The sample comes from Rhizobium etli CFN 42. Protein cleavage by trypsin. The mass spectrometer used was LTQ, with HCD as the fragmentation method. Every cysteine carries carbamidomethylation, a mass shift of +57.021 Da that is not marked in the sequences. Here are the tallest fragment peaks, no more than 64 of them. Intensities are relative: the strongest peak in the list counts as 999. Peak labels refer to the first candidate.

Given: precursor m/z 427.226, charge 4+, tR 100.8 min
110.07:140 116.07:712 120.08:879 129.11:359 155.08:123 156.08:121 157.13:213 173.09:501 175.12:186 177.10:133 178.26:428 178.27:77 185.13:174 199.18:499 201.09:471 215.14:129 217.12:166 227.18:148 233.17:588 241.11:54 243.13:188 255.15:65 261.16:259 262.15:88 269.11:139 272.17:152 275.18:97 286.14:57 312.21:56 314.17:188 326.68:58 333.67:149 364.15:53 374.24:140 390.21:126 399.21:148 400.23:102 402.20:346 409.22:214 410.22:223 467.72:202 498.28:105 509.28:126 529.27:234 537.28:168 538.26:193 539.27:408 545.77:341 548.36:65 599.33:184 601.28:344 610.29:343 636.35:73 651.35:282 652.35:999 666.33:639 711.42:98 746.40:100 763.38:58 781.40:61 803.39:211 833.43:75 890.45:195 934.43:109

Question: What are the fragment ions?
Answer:
m/z 110.07: imm. H
m/z 120.08: imm. F
m/z 175.12: y1
m/z 233.17: a2
m/z 255.15: y2-NH3
m/z 261.16: b2
m/z 272.17: y2
m/z 286.14: internal EGV
m/z 333.67: y5 2+
m/z 374.24: b3
m/z 400.23: y3
m/z 402.20: y6 2+
m/z 467.72: y7 2+
m/z 529.27: y4
m/z 545.77: y9 2+
m/z 601.28: y10-H2O 2+
m/z 610.29: y10 2+
m/z 666.33: y5
m/z 803.39: y6
m/z 934.43: y7

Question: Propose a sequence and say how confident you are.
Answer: FILIEGVMHHEQPR (99%)
Apparently also in the isolation window: LAGFGSFTVSHR, charge 3, m/z 426.89; its peaks: b2 185.13, y3 399.21, y4 498.28, y5 599.33, y6 746.40, y7 833.43, y8 890.45